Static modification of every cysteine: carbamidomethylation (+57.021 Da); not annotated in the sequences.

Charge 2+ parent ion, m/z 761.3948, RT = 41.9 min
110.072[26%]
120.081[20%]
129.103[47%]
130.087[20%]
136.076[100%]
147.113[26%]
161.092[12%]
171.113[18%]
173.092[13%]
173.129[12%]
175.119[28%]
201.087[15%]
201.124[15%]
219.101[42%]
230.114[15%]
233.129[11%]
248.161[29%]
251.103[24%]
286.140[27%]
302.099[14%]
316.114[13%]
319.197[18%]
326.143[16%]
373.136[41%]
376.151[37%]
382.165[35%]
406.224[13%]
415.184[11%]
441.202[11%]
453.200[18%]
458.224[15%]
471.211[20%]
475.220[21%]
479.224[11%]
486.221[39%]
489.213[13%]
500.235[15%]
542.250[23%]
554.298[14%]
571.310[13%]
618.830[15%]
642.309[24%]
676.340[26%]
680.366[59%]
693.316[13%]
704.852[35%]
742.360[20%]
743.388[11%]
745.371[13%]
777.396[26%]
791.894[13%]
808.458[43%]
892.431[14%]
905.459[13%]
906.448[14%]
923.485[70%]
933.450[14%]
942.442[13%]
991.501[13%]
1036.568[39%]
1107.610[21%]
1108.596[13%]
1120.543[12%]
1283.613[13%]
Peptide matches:
1) IGDEAIDKPTYATK, near certain
Formula: C67H108N16O24 | Calculated monoisotopic mass: 1520.7722 Da | Explained intensity: 52% | Protein: Actin-related protein 3B (ACTR3B, Q9P1U1) | Protein positions: 62-75 | Taxon: Homo sapiens | Neutral mass: 1520.775 Da | Order not fixed by the main ion series: P9-Y11
Peaks accounted for:
147.113 y1 +K
248.161 y2 +T
319.197 y3 +A
680.366 y6 +PTY
808.458 y7 +K
923.485 y8 +D
1036.568 y9 +I
1107.610 y10 +A
618.830 y11^2 +E
676.340 y12^2 +D
704.852 y13^2 +G
171.113 b2 +IG
286.140 b3 +D
415.184 b4 +E
486.221 b5 +A
129.103 y1-H2O
130.087 y1-NH3
458.224 a5
173.092 int AT
201.087 int EA
302.099 int GDE
316.114 int DEA
373.136 int GDEA
136.076 imm. Y

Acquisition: The sample under study is from Homo sapiens. Which fragmentation method? HCD.